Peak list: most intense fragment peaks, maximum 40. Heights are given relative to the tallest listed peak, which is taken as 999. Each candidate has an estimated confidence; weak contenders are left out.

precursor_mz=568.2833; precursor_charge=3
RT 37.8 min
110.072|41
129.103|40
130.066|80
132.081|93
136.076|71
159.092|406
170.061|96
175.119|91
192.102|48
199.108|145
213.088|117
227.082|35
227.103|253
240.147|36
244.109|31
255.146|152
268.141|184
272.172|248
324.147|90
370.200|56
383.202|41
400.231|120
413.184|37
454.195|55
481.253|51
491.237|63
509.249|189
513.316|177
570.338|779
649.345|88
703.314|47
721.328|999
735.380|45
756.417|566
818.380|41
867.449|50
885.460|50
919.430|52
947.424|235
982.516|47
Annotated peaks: 721.33 (b7+) | 570.34 (y5+) | 756.42 (y6+) | 159.09 (imm W) | 227.10 (internal PE) | 272.17 (y2+) | 947.42 (b9+) | 509.25 (b5+) | 268.14 (b2+) | 513.32 (y4+) | 255.15 (y2-NH3+) | 199.11 (internal PE-CO) | 400.23 (y3+) | 213.09 (internal PD) | 175.12 (y1+) | 491.24 (b5-H2O+) | 370.20 (y6-NH3++) | 454.20 (internal PGSPD) | 919.43 (a9+) | 481.25 (a5+) | 867.45 (y7-H2O+) | 885.46 (y7+) | 703.31 (b7-H2O+) | 982.52 (y8+) | 818.38 (b8+) | 383.20 (y3-NH3+) | 413.18 (internal PEW) | 240.15 (a2+) | 244.11 (internal WG)
Plausible peptides:
1. [Gln->pyro-Glu]-QRPGSPDPEWGLQPR [0.99]
PTMs: cyclisation to pyroglutamate on the N-terminus
Formula: C75H111N23O23
Share of listed intensity explained: 88%
From protein: Transmembrane protein C16orf54 (C16orf54, Q6UWD8)
Species: Homo sapiens
Neutral mass: 1701.828 Da
Stretches of unproven order: Q1-R2, P3-S5, P6-D7

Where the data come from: The sample under study is from Homo sapiens. The protease used was trypsin. Fragmentation technique: HCD.